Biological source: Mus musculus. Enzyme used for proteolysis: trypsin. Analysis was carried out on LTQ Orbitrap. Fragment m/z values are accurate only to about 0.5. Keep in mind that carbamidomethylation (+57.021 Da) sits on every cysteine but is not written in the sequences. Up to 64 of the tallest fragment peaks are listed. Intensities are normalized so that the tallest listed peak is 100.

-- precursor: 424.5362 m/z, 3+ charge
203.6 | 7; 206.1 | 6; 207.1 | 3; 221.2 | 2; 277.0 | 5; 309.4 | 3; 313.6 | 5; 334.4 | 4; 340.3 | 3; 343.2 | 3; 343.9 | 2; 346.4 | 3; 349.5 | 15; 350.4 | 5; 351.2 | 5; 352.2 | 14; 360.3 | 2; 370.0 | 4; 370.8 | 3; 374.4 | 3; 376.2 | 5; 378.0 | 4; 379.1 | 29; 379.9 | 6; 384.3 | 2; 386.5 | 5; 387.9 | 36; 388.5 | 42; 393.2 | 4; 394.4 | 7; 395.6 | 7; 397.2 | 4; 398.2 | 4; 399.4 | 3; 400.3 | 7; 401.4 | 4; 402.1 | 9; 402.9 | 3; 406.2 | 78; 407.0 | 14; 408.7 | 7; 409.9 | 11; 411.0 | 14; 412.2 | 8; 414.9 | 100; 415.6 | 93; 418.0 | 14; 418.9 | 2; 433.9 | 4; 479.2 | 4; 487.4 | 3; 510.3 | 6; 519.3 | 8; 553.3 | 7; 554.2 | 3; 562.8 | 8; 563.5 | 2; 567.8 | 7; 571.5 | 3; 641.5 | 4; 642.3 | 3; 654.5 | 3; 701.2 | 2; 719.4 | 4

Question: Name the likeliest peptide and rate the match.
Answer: FSDHMTFPQR[Label:13C(6)]
Probability: 99%

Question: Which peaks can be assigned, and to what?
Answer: [(406.2, "y3"), (407.0, "y3 M+1"), (553.3, "y4"), (654.5, "y5"), (719.4, "b6")]

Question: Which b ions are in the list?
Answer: b6.

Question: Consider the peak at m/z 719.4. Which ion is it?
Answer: Assignment for m/z 719.4: b6, i.e. the first 6 residues (FSDHMT), charge 1+.